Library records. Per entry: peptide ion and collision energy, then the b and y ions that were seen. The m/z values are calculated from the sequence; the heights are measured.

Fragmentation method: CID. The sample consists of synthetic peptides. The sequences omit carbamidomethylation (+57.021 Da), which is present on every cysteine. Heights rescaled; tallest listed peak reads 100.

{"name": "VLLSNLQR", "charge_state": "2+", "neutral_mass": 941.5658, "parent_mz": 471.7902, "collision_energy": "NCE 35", "mz": [175.119, 213.160, 303.178, 326.244, 365.714, 413.276, 416.262, 422.256, 527.319, 530.305, 617.337, 640.403, 730.421, 768.461, 843.505], "rel": [4.0, 35.0, 8.0, 12.0, 25.0, 7.0, 7.0, 8.0, 2.0, 11.0, 45.0, 3.0, 100.0, 3.0, 3.0], "ion": ["y1", "b2", "y2", "b3", "y6 2+", "b4", "y3", "y7 2+", "b5", "y4", "y5", "b6", "y6", "b7", "y7"]}

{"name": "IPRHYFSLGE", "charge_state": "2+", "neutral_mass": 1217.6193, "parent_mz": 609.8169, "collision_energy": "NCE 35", "mz": [205.082, 211.144, 318.166, 334.187, 367.245, 405.198, 407.722, 451.238, 504.304, 504.749, 507.780, 536.290, 552.266, 553.275, 667.367, 715.330, 814.436, 852.389, 901.468, 1008.490, 1014.552, 1071.573, 1105.542], "rel": [8.0, 2.0, 6.0, 2.0, 4.0, 9.0, 6.0, 45.0, 16.0, 7.0, 100.0, 60.0, 25.0, 78.0, 24.0, 9.0, 47.0, 9.0, 22.0, 10.0, 9.0, 4.0, 6.0], "ion": ["y2", "b2", "y3", "b5 2+", "b3", "y4", "b6 2+", "b7 2+", "b4", "y8 2+", "b8 2+", "b9 2+", "y5", "y9 2+", "b5", "y6", "b6", "y7", "b7", "y8", "b8", "b9", "y9"]}

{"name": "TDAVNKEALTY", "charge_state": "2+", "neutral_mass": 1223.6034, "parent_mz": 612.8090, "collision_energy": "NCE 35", "mz": [182.081, 217.082, 283.129, 288.119, 387.187, 396.213, 415.206, 467.250, 469.253, 471.748, 501.230, 504.772, 522.272, 562.285, 596.293, 629.325, 724.388, 758.368, 829.405, 838.430, 937.499, 942.489, 1008.536, 1043.537], "rel": [9.0, 13.0, 65.0, 20.0, 18.0, 8.0, 3.0, 3.0, 1.0, 8.0, 9.0, 31.0, 79.0, 1.0, 6.0, 5.0, 8.0, 9.0, 23.0, 46.0, 10.0, 100.0, 12.0, 26.0], "ion": ["y1", "b2", "y2", "b3", "b4", "y3", "b8 2+", "y4", "y8 2+", "b9 2+", "b5", "y9 2+", "b10 2+", "y10 2+", "y5", "b6", "y6", "b7", "b8", "y7", "y8", "b9", "y9", "b10"]}

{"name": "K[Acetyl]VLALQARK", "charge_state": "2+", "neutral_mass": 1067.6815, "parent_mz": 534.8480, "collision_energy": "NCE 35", "mz": [270.181, 284.197, 303.214, 343.719, 374.251, 383.265, 383.745, 400.261, 449.795, 454.302, 461.795, 502.310, 567.386, 615.394, 686.431, 695.445, 766.482, 799.515, 898.583, 922.583], "rel": [32.0, 1.0, 5.0, 1.0, 11.0, 22.0, 3.0, 8.0, 5.0, 12.0, 5.0, 26.0, 5.0, 30.0, 48.0, 2.0, 3.0, 100.0, 4.0, 9.0], "ion": ["b2", "b5 2+", "y2", "y6 2+", "y3", "b3", "b7 2+", "y7 2+", "y8 2+", "b4", "b8 2+", "y4", "b5", "y5", "y6", "b6", "b7", "y7", "y8", "b8"]}

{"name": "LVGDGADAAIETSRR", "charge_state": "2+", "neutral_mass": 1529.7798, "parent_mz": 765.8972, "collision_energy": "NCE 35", "mz": [416.735, 452.254, 509.767, 519.300, 573.797, 628.294, 631.310, 648.342, 659.821, 709.355, 832.464, 903.501, 1356.675], "rel": [2.0, 31.0, 2.0, 5.0, 100.0, 5.0, 8.0, 2.0, 6.0, 2.0, 1.0, 15.0, 3.0], "ion": ["y7 2+", "y8 2+", "y9 2+", "y4", "y11 2+", "b7", "y12 2+", "y5", "y13 2+", "y14 2+", "y7", "y8", "b14"]}

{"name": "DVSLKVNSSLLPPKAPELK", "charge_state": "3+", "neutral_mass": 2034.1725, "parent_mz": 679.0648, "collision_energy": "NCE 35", "mz": [215.103, 243.650, 260.197, 272.160, 279.168, 302.135, 343.216, 378.716, 389.239, 391.742, 415.219, 422.232, 440.269, 465.748, 486.292, 496.811, 522.290, 543.314, 553.353, 557.329, 578.832, 596.869, 627.359, 640.385, 642.382, 685.424, 697.406, 739.932, 746.940, 756.425, 775.451, 782.477, 810.988, 823.977, 843.457, 867.530, 879.530, 888.499, 911.046, 930.489, 945.041, 960.580, 992.614, 1043.573, 1156.657], "rel": [4.0, 1.0, 23.0, 1.0, 1.0, 3.0, 3.0, 1.0, 2.0, 9.0, 3.0, 3.0, 68.0, 3.0, 7.0, 7.0, 7.0, 5.0, 2.0, 7.0, 15.0, 9.0, 6.0, 57.0, 15.0, 4.0, 7.0, 5.0, 20.0, 5.0, 7.0, 28.0, 32.0, 10.0, 10.0, 6.0, 100.0, 94.0, 31.0, 11.0, 16.0, 3.0, 6.0, 22.0, 26.0], "ion": ["b2", "y4 2+", "y2", "b5 2+", "y5 2+", "b3", "y6 2+", "b7 2+", "y3", "y7 2+", "b4", "b8 2+", "y8 2+", "b9 2+", "y4", "y9 2+", "b10 2+", "b5", "y10 2+", "y5", "b11 2+", "y11 2+", "b12 2+", "y12 2+", "b6", "y6", "y13 2+", "b14 2+", "y14 2+", "b7", "b15 2+", "y7", "y15 2+", "b16 2+", "b8", "y16 2+", "y8", "b17 2+", "y17 2+", "b9", "b18 2+", "y18 2+", "y9", "b10", "b11"]}

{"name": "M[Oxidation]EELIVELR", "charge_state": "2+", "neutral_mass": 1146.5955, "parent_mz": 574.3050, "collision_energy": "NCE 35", "mz": [175.119, 277.085, 288.203, 406.128, 417.246, 516.314, 519.212, 629.398, 632.296, 731.364, 742.482, 860.407, 871.525, 973.491, 1000.567], "rel": [3.0, 22.0, 27.0, 42.0, 47.0, 100.0, 43.0, 77.0, 36.0, 21.0, 60.0, 12.0, 51.0, 5.0, 5.0], "ion": ["y1", "b2", "y2", "b3", "y3", "y4", "b4", "y5", "b5", "b6", "y6", "b7", "y7", "b8", "y8"]}

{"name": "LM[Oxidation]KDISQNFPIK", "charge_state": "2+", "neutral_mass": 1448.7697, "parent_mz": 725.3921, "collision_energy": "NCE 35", "mz": [260.197, 261.127, 357.250, 389.222, 417.229, 504.249, 595.332, 617.333, 618.361, 652.339, 668.850, 704.365, 746.420, 832.423, 833.452, 946.466, 1061.563, 1093.535, 1189.658, 1190.587, 1303.672], "rel": [2.0, 13.0, 40.0, 8.0, 2.0, 30.0, 100.0, 32.0, 19.0, 8.0, 36.0, 15.0, 12.0, 7.0, 99.0, 59.0, 86.0, 38.0, 66.0, 25.0, 14.0], "ion": ["y2", "b2", "y3", "b3", "y7 2+", "b4", "y10 2+", "b5", "y5", "b11 2+", "y11 2+", "b6", "y6", "b7", "y7", "b8", "y9", "b9", "y10", "b10", "b11"]}

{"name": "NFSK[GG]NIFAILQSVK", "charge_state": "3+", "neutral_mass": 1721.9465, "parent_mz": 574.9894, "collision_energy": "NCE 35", "mz": [246.181, 262.119, 287.682, 333.213, 344.224, 349.151, 379.742, 409.711, 453.276, 461.272, 483.246, 509.818, 518.764, 566.840, 591.289, 631.848, 687.440, 687.909, 695.878, 705.331, 731.425, 739.394, 758.477, 788.928, 804.959, 818.416, 905.545, 965.484, 1036.521, 1132.672, 1149.605], "rel": [4.0, 16.0, 2.0, 20.0, 6.0, 2.0, 6.0, 16.0, 20.0, 46.0, 29.0, 22.0, 39.0, 4.0, 2.0, 27.0, 49.0, 18.0, 9.0, 4.0, 100.0, 6.0, 50.0, 5.0, 4.0, 16.0, 16.0, 5.0, 8.0, 1.0, 3.0], "ion": ["y2", "b2", "y5 2+", "y3", "y6 2+", "b3", "y7 2+", "b6 2+", "y8 2+", "y4", "b7 2+", "y9 2+", "b8 2+", "y10 2+", "b4", "b10 2+", "y6", "y11 2+", "b11 2+", "b5", "y12 2+", "b12 2+", "y7", "b13 2+", "y13 2+", "b6", "y8", "b7", "b8", "y10", "b9"]}

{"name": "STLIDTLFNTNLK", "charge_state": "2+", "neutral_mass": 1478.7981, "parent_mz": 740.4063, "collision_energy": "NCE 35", "mz": [260.197, 302.171, 368.703, 374.240, 415.255, 425.245, 475.287, 475.769, 530.282, 533.282, 589.330, 631.330, 646.366, 696.890, 744.414, 849.483, 891.482, 950.531, 1005.525, 1065.557, 1106.573, 1178.642, 1220.616, 1291.726, 1333.700], "rel": [6.5, 17.4, 4.3, 13.0, 19.6, 4.3, 37.0, 8.7, 19.6, 4.3, 52.2, 37.0, 41.3, 17.4, 4.3, 39.1, 15.2, 39.1, 15.2, 100.0, 13.0, 34.8, 10.9, 4.3, 21.7], "ion": ["y2", "b3", "y6 2+", "y3", "b4", "y7 2+", "y4", "y8 2+", "b5", "y9 2+", "y5", "b6", "y11 2+", "y12 2+", "b7", "y7", "b8", "y8", "b9", "y9", "b10", "y10", "b11", "y11", "b12"]}

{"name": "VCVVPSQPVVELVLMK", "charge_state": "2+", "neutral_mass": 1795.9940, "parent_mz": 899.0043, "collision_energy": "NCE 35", "mz": [260.106, 359.175, 391.237, 458.243, 670.386, 719.921, 732.432, 770.387, 867.439, 1027.622, 1065.576, 1155.681, 1242.713, 1339.765, 1406.771, 1438.834, 1537.902], "rel": [2.0, 21.0, 2.0, 18.0, 7.0, 6.0, 1.0, 6.0, 2.0, 13.0, 1.0, 2.0, 2.0, 100.0, 2.0, 8.0, 4.0], "ion": ["b2", "b3", "y3", "b4", "y12 2+", "y13 2+", "y6", "b7", "b8", "y9", "b10", "y10", "y11", "y12", "b13", "y13", "y14"]}

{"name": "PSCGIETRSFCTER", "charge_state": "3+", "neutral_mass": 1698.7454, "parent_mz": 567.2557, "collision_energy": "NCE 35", "mz": [175.119, 185.092, 345.123, 402.144, 405.209, 451.213, 478.224, 494.729, 515.228, 528.748, 593.269, 644.271, 649.812, 678.322, 698.803, 712.308, 745.319, 758.338, 763.324, 799.340, 801.854], "rel": [2.0, 4.0, 3.0, 2.0, 2.0, 2.0, 2.0, 2.0, 4.0, 35.0, 17.0, 8.0, 6.0, 47.0, 1.0, 3.0, 2.0, 100.0, 6.0, 2.0, 94.0], "ion": ["y1", "b2", "b3", "b4", "y3", "b8 2+", "y7 2+", "b9 2+", "b5", "y8 2+", "y9 2+", "b6", "y10 2+", "y11 2+", "b12 2+", "y5", "b7", "y12 2+", "b13 2+", "y6", "y13 2+"]}